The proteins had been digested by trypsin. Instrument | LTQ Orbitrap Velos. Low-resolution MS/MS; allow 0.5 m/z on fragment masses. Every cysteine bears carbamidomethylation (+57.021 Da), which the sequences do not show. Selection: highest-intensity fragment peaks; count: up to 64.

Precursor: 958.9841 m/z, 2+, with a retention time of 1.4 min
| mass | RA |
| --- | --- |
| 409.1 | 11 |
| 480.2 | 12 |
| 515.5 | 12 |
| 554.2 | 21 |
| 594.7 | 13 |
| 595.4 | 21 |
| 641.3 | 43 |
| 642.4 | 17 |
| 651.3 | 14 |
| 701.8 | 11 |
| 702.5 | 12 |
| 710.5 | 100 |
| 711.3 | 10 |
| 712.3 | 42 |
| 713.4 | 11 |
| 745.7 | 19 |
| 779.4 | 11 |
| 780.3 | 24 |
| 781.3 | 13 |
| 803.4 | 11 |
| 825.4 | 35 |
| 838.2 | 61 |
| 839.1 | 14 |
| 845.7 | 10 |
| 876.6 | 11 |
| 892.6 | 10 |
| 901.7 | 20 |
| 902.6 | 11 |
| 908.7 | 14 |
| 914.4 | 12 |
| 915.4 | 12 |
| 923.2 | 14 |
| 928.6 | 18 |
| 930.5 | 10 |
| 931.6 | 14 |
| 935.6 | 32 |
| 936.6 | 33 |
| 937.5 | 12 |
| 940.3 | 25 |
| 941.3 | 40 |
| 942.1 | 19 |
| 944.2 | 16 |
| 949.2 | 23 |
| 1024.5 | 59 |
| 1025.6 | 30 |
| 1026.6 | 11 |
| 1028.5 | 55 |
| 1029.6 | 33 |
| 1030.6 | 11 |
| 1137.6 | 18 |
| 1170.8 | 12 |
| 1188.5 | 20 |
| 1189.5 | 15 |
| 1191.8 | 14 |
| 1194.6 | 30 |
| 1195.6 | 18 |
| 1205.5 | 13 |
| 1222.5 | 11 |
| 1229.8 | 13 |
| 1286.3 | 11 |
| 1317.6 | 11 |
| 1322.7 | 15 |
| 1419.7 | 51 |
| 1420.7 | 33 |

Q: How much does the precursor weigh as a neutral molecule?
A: First m/z − 1.00728, then × 2: 1915.954 Da.

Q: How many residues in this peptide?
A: 18 residues.

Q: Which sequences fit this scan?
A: [-17.0265]-QMPSAPQGLAQLASHIER
Match probability: 0.99

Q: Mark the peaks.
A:
409.1  b4-H2O
480.2  b5-H2O
554.2  y4
641.3  y5
642.4  y5 M+1
710.5  y13^2
712.3  y6
713.4  y6 M+1
780.3  b8
781.3  b8 M+1
825.4  y7
838.2  y16^2
1024.5  y9
1025.6  y9 M+1
1137.6  y10
1188.5  b12-NH3
1189.5  b12-NH3 M+1
1194.6  y11
1195.6  y11 M+1
1205.5  b12
1322.7  y12
1419.7  y13
1420.7  y13 M+1

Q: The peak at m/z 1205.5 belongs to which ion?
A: The signal at m/z 1205.5 corresponds to b12, namely the first 12 residues (QMPSAPQGLAQL), charge 1+.